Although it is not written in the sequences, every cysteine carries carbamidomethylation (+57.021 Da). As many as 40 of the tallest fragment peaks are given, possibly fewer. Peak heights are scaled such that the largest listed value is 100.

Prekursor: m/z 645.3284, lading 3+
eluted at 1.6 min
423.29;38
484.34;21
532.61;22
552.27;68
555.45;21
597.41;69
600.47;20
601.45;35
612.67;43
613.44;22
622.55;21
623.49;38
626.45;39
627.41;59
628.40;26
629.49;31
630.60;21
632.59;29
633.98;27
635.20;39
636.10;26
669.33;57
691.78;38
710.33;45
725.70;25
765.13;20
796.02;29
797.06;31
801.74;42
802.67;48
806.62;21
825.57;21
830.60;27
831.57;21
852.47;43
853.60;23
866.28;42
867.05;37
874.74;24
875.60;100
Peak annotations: y3 +TFR at 423.29; y4 +E at 552.27; y5 +A at 623.49; y7 +DN at 852.47; y10++ +GSL at 555.45; y12++ +LN[+0.9840] at 669.33; y16++ at 875.60; b5 at 484.34; b6 +I at 597.41; b8 +LN[+0.9840] at 825.57; b14++ at 691.78; y7 isotope at 853.60
Assignment: AIIDAILN[+0.9840]GSLDNAETFR (95%)
Elemental formula: C84H136N22O30 | Theoretical neutral mass: 1932.9793 Da | Mass error: -8.2 ppm | Matched intensity: 38% | Backbone bonds with an ion: 8 of 17 | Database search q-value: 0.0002 | Measured neutral mass: 1932.963 Da | Residues whose order the peaks leave open: A1-I2, I3-A5, L7-N8, G9-L11, D12-N13, T16-R18

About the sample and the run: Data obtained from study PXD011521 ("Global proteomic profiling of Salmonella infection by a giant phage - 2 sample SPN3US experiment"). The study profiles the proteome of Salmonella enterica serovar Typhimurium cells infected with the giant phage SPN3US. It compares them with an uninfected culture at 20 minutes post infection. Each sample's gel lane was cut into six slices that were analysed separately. Digestion of the proteins employed trypsin. For these measurements the instrument was LTQ Orbitrap Velos. Fragment masses are of low resolution, good to about 0.5 m/z.